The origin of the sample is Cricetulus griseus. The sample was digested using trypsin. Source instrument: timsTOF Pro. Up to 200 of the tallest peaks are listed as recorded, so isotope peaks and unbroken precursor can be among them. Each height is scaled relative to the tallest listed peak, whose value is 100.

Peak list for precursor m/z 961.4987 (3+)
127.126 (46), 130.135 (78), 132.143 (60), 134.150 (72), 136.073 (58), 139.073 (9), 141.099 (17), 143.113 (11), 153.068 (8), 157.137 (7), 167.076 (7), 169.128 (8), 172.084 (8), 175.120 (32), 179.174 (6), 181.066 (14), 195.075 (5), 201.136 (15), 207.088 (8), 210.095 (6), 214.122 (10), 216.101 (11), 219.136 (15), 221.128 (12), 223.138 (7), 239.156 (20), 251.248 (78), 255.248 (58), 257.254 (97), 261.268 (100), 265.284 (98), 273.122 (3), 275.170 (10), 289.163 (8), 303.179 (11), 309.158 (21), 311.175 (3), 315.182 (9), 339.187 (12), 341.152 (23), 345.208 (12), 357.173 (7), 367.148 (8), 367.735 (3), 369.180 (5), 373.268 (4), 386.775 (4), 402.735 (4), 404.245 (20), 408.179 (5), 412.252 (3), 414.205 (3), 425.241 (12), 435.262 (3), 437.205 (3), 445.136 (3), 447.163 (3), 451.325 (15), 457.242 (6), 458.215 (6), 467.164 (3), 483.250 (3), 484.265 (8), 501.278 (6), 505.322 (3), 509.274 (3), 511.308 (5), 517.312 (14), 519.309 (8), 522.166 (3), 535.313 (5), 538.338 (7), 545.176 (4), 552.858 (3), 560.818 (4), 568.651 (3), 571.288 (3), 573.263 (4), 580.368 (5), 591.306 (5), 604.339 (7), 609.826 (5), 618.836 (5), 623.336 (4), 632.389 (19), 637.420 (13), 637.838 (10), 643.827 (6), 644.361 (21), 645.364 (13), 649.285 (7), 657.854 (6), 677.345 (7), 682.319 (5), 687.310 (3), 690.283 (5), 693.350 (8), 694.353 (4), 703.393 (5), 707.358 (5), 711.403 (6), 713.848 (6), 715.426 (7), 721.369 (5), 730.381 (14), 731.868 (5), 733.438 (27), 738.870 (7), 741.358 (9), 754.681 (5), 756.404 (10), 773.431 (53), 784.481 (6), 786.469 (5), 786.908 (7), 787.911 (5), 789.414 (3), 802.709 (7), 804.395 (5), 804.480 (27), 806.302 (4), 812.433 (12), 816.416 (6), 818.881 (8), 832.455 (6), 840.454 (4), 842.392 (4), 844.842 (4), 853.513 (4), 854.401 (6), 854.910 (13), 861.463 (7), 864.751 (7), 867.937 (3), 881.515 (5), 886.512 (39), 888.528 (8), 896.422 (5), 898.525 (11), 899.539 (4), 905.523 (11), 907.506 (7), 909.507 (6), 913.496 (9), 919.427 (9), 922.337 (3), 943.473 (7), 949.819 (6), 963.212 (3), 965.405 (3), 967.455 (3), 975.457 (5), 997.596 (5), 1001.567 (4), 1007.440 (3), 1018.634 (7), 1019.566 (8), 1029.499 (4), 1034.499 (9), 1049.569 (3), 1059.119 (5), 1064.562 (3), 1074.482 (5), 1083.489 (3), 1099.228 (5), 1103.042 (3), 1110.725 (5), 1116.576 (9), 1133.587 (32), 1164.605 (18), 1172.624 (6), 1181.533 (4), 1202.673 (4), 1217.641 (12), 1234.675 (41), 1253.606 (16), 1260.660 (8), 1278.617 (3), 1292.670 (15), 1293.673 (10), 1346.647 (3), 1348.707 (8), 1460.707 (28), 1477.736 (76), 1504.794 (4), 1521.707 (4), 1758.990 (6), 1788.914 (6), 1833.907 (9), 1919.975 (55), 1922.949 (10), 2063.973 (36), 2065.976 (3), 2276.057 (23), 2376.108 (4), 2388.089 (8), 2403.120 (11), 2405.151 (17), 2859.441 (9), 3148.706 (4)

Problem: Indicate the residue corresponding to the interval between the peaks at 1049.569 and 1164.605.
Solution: Between the peaks lies a gap of 115.036, matching aspartate (D), for which the residue mass is 115.027.

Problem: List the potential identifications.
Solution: [TMTpro]-VDITATNNTNEIQDYLQQLTGAR [0.99]

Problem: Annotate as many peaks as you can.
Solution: reporter (130.135), b11 (1477.736), reporter (134.150), reporter (132.143), imm Y (136.073), y7 (773.431), reporter (127.126), b9 (1234.675), y8 (886.512), y1 (175.120), b11-NH3 (1460.707), b5 (804.480), b4 (733.438), b3 (632.389), y10 (1164.605), y11 (1292.670), y5 (517.312), b9-NH3 (1217.641), b6 (905.523), y3 (303.179), y7-NH3 (756.404), y11 isotope (1293.673), y11-H2O++ (637.838), b8-NH3 (1116.576), b14 (1833.907), b7 (1019.566), b10 (1348.707), b2 (519.309), b4-H2O (715.426), y14-NH3++ (816.416), b5-H2O (786.469), b7-H2O (1001.567), y9 (1049.569)